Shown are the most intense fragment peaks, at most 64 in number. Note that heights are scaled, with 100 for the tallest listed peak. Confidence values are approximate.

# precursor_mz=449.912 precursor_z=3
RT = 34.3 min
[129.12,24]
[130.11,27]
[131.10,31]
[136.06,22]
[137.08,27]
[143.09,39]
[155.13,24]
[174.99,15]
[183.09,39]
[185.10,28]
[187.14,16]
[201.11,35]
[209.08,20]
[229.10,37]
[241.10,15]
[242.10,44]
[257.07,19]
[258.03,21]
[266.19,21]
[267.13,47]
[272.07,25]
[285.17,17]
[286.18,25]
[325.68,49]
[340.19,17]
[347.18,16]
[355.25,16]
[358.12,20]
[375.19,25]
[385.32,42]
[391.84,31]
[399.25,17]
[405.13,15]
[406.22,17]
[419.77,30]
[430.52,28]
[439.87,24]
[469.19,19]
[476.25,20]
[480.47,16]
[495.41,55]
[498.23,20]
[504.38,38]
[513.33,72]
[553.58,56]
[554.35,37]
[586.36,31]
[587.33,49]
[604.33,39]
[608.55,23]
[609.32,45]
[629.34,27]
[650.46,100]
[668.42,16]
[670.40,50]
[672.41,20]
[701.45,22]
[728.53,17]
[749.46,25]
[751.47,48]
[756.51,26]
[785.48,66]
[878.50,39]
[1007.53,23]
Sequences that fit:
* LQVEEVHQLSR(+10) | 99%
Molecular formula: C51[13C]6H96N14[15N]4O19 | Theoretical neutral mass: 1346.7182 Da | Matched intensity: 30% | Backbone bonds with an ion: 9 of 10 | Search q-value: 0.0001 | Species: Homo sapiens | Order not fixed by the main ion series: L1-Q2
Annotation:
mz,ion
650.46,y5+
513.33,y4+
553.58,y9++
325.68,y5++
242.10,b2+
385.32,y3+
878.50,y7+
504.38,y8++
185.10,y1+
375.19,y6++
272.07,y2+
749.46,y6+
439.87,y7++
1007.53,y8+

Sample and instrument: Sample origin: Homo sapiens. Experimental condition: strain: HEK293 Flp-In T-REx; material: whole cell lysate; medium: SILAC DMEM high glucose with 10% dialyzed FBS; time: 72 h after siRNA transfection; silac mix: TRABD siRNA versus non-targeting siRNA. Protease used: trypsin. MS instrument: Orbitrap Ascend | fragmentation: HCD. Fragments were measured at unit resolution, so match them within 0.5 m/z.